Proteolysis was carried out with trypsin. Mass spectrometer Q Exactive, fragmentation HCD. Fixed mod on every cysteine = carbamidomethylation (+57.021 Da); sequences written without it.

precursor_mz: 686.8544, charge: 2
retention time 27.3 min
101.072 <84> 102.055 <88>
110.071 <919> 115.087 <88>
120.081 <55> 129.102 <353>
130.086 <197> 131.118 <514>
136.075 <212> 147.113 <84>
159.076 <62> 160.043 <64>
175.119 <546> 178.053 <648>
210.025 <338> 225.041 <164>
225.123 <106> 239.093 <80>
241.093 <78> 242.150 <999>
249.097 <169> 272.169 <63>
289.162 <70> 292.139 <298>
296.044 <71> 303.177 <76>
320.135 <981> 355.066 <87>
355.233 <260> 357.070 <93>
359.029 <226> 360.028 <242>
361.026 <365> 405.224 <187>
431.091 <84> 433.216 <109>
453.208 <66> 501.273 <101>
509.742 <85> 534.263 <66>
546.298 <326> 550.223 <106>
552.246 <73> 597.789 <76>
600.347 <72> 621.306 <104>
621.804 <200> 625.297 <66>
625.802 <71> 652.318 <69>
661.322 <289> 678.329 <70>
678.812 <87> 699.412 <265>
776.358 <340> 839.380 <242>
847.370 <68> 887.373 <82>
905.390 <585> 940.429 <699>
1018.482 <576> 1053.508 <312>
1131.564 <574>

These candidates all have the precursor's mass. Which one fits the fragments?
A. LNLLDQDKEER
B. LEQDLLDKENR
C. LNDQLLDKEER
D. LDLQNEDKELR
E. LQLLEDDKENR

Candidate E. A count of matched b and y ions gives 1 for A, 4 for B, 1 for C, 1 for D and 12 for E.

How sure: very strong
Peaks accounted for: 175.119 y1, 289.162 y2, 546.298 y4, 661.322 y5, 776.358 y6, 905.390 y7, 453.208 y7^2, 1018.482 y8, 509.742 y8^2, 1131.564 y9, 242.150 b2, 355.233 b3, 887.373 y7-18, 621.306 y10-18^2, 621.804 y10-17^2, 225.123 b2-17, 534.263 b9-17^2, 101.072 Q immonium, 102.055 E immonium